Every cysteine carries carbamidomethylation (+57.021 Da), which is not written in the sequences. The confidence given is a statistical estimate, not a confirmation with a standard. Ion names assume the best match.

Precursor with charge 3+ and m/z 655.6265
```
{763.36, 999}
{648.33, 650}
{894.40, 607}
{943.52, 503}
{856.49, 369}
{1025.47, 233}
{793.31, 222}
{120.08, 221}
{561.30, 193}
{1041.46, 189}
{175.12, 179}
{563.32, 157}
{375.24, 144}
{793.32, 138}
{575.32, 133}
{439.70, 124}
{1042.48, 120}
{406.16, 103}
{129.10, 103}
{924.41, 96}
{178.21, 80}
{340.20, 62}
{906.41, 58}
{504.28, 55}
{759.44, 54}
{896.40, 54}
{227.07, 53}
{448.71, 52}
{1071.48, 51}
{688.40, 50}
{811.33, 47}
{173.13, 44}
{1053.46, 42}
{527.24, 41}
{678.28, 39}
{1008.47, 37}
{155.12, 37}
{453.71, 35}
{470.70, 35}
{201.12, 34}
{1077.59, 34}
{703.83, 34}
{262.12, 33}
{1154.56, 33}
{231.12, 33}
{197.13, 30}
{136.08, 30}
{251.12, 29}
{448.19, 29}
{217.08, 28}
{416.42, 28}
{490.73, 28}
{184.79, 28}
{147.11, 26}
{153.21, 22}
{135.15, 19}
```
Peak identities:
175.12 y1
375.24 y3
504.28 y4
561.30 y5
648.33 y6
763.36 y7
894.40 y8
1041.46 y9
1154.56 y10
703.83 y12^2+
811.33 b7
406.16 b7^2+
924.41 b8
1071.48 b9
227.07 b2-H2O
678.28 b6-H2O
793.31 b7-H2O
906.41 b8-H2O
453.71 b8-H2O^2+
1053.46 b9-H2O
527.24 b9-H2O^2+
217.08 a2
173.13 internal SI-CO
201.12 internal SI
120.08 imm. F
Top candidate: EDGEKHDLFMDSGESIR - secure
Modified residues: none | Elemental formula: C81H125N23O32S | Share of listed intensity explained: 61% | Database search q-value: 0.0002

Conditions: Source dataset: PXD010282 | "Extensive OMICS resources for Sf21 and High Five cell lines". Species in the dataset: Spodoptera frugiperda and Trichoplusia ni. Protease: trypsin. Where isotope peaks gave a fragment's charge, it was converted to its singly charged m/z.